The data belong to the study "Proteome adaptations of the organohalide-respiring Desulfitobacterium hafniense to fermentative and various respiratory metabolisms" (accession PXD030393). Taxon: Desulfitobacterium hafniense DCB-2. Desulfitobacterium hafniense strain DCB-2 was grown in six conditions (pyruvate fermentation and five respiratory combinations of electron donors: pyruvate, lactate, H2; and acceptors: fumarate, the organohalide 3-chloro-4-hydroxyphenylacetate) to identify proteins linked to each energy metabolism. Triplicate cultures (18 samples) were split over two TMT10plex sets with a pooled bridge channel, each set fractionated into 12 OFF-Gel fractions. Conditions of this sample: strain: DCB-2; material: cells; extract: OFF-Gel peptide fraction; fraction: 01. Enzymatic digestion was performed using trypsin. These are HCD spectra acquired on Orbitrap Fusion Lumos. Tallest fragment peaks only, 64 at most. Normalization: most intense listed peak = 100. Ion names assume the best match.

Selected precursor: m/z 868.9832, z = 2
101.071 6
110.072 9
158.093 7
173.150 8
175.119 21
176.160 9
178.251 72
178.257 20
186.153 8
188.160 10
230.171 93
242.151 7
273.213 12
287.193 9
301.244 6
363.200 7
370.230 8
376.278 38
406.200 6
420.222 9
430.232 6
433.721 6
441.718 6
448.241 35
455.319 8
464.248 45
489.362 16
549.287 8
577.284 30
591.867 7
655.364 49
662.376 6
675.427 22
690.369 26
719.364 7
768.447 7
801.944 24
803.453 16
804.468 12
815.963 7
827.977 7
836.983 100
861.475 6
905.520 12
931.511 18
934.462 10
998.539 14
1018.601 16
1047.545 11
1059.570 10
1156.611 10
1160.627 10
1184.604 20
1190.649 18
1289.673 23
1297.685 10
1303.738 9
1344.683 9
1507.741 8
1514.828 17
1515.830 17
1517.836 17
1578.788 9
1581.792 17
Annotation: 836.983: precursor-CH4SO(2+); 230.171: tag ion; 655.364: b5-CH4SO; 376.278: y1; 675.427: y4; 1184.604: b10-CH4SO; 1190.649: y9; 489.362: y2; 1018.601: y7; 998.539: b8-CH4SO; 905.520: y6; 804.468: y5; 1297.685: b11-CH4SO; 287.193: b1; 1303.738: y10; 370.230: b2-CH4SO; 768.447: b6-CH4SO; 719.364: b5
Top hit: [+229.1629]-GM[+15.9949]LGDLTEGEIK[+229.1629]
Confidence in the match: fairly high
Mods: a TMT 6/10/11-plex tag on the N-terminus, oxidation on M2 and a TMT 6/10/11-plex tag on K12 | Chemical formula: C69[13C]8H131N15[15N]2O25S | Monoisotopic mass: 1735.9432 Da | Mass error: +5.0 ppm | Cleavages seen: 9 of 11 | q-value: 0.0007 | Protein: Arsenite methyltransferase (Dhaf_1201, B8G144) | Residues the ladder does not order: G4-D5, G9-E10